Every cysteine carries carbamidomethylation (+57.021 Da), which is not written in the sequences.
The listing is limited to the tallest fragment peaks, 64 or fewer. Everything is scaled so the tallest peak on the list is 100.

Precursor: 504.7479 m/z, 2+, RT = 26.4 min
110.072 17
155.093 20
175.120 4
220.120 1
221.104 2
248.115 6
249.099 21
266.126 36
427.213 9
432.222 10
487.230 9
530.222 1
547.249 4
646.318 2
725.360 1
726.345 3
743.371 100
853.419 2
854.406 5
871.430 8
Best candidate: HQPVDQER
Reliability: 0.99
Elemental formula: C41H65N15O15
Calculated mass: 1007.4785 Da
Matched intensity: 88%
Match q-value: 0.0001
Protein: Heme chaperone HemW (hemNch, Q2KDA4)
Protein positions: 48-55
Observed mass: 1007.481 Da
Labelled peaks: 110.072 is Imm-H; 175.120 is y1; 248.115 is b2-H2O; 249.099 is b2-NH3; 266.126 is b2; 427.213 is y7-H2O²⁺; 432.222 is y3; 530.222 is y4-NH3; 547.249 is y4; 646.318 is y5; 725.360 is y6-H2O; 726.345 is y6-NH3; 743.371 is y6; 853.419 is y7-H2O; 854.406 is y7-NH3; 871.430 is y7

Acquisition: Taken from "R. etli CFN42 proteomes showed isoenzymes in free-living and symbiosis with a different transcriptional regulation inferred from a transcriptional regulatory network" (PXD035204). organism=Rhizobium etli CFN 42. The sample: strain: CFN42; material: free-living cells; setting: free-living culture; time: 6 h growth; medium: minimal medium with ammonium chloride and succinate. Enzyme: trypsin. Spectra were recorded on LTQ using HCD fragmentation.